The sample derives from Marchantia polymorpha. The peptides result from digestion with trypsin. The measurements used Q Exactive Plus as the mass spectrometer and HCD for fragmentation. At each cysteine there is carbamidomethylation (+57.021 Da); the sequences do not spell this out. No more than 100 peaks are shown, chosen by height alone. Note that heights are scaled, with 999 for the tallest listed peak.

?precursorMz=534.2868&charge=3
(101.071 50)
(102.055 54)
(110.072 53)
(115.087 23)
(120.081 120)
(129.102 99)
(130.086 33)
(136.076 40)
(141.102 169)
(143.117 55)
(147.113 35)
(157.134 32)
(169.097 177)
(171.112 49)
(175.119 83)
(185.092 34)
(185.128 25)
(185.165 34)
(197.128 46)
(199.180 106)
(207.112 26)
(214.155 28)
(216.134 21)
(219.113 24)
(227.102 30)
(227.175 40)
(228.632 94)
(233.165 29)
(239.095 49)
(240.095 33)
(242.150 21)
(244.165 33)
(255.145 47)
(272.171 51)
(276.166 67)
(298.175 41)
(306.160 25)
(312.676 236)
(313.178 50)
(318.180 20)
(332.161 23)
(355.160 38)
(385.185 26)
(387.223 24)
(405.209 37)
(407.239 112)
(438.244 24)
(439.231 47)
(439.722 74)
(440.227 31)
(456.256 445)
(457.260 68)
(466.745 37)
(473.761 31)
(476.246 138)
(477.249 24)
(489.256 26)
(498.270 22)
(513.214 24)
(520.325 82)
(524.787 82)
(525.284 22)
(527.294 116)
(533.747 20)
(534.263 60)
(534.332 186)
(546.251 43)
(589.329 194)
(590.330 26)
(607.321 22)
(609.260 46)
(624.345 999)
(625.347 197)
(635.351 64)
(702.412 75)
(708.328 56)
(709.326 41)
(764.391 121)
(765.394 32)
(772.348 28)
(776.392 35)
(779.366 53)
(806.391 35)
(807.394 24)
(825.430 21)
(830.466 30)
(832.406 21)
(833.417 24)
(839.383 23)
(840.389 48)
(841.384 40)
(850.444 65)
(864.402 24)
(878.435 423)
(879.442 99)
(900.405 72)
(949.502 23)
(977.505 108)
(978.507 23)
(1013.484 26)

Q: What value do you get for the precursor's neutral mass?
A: From (m/z − 1.00728) × 3 we get 1599.839 Da.

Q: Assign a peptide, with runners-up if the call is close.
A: VAVHIDENVPAPSPR, high

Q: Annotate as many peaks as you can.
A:
624.345	y(6)
456.256	y(4)
878.435	b(8)
312.676	y(6)^2
625.347	y(6) isotope
169.097	int. PA
141.102	int. PA-CO
764.391	b(7)
527.294	y(5)
407.239	b(4)
977.505	b(9)
879.442	b(8) isotope
228.632	y(4)^2
175.119	y(1)
520.325	b(5)
439.722	b(8)^2
457.260	y(4) isotope
850.444	a(8)
635.351	b(6)
143.117	a(2)
102.055	immonium E
110.072	immonium H
272.171	y(2)
313.178	y(6)^2 isotope
171.112	b(2)
439.231	y(4)-NH3
255.145	y(2)-NH3
197.128	int. VP
185.092	int. PS
765.394	b(7) isotope
440.227	b(8)^2 isotope
489.256	b(9)^2
438.244	y(4)-H2O
978.507	b(9) isotope
607.321	y(6)-NH3
318.180	b(6)^2

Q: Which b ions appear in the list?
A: b2, b4, b5, b6, b7, b8 and b9.

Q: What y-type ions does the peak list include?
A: y1, y2, y4, y5 and y6.

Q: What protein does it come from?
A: DUF4110 domain-containing protein (Mp_1g22040, A0AAF6ASZ0), residues 55 to 69; it is shared, with other genes numbering 1.

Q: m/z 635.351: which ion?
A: Ion: b(6). m/z: 635.351. Corresponds to the first 6 residues (VAVHID), charge 1+.